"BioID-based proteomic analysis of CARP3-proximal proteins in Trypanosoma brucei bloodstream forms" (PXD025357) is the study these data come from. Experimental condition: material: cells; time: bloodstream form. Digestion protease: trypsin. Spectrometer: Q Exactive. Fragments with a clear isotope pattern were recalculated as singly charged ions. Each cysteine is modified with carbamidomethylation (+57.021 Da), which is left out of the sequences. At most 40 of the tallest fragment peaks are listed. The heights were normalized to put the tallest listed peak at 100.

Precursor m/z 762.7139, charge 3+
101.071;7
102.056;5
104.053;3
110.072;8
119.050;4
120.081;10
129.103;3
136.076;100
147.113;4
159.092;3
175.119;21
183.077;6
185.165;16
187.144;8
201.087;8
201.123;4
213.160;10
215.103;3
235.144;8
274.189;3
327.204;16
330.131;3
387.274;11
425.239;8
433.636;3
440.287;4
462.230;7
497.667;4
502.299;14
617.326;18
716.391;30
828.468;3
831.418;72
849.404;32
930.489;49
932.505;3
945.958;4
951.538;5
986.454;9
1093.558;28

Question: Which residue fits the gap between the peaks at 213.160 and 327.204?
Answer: With a residue mass of 114.043, asparagine (N) matches the gap of 114.044.

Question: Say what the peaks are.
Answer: 136.076 is Y immonium, 831.418 is y(7), 930.489 is y(8), 849.404 is y(15)-H2O(2+), 716.391 is y(6), 1093.558 is y(9), 175.119 is y(1), 617.326 is y(5), 185.165 is a(2), 327.204 is b(3), 502.299 is y(4), 387.274 is y(3), 213.160 is b(2), 440.287 is b(4), 104.053 is M immonium, 330.131 is DVD internal, 828.468 is b(8), 274.189 is y(2), 215.103 is VD internal

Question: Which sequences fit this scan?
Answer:
- IVNLMSGIDSYYVDVDDLVR	very strong

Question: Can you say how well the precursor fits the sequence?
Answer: Theory gives m/z 762.7156; the error is then -2.2 ppm.

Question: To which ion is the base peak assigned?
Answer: The peak at m/z 136.076 comes from Y immonium, that is, the immonium ion of tyrosine.

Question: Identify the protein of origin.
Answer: Ribonucleoside-diphosphate reductase large subunit (RNR1, O15909), residues 27 to 46.

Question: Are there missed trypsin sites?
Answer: No missed sites.